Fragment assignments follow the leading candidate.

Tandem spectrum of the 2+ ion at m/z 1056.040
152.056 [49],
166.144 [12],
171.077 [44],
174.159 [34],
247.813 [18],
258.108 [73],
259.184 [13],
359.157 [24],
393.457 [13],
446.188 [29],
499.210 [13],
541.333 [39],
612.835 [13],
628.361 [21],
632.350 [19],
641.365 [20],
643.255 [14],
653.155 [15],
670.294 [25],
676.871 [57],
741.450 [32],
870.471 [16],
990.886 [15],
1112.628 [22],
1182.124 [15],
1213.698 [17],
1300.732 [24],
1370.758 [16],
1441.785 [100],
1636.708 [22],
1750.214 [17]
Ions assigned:
m/z 670.294: y7
m/z 541.333: b5
m/z 628.361: b6
m/z 741.450: b7
m/z 1370.758: b13
m/z 1441.785: b14
m/z 641.365: b12-H2O++
m/z 676.871: b13-H2O++
Best match: KLDALSIEQLTSAASTSTSST
Confidence: good
Other possibilities: none
Mods: none
Formula: C87H151N23O37
Theoretical neutral mass: 2110.0641 Da
Explained intensity: 37%
Bonds covered: 5 of 20
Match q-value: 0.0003
From protein: GTP-binding protein cgp-1 (cgp-1, Q18905)
Position in protein: 593-613
Species: Caenorhabditis elegans
Order taken from the database: K1-L5, E8-A13, S15-T21

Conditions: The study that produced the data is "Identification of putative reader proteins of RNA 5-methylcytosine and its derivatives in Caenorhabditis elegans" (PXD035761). Origin (species): Caenorhabditis elegans. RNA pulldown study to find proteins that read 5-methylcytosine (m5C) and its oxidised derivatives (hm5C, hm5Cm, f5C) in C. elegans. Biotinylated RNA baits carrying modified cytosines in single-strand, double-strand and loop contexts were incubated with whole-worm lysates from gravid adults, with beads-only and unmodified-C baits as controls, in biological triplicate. Sample details: material: whole worm lysate, RNA bait pulldown; time: gravid adult; medium: NGM plates with E. coli HB101. Enzyme used for proteolysis: trypsin. The measurements were made on Q Exactive. Charge deconvolution was applied to those fragments whose charge was readable.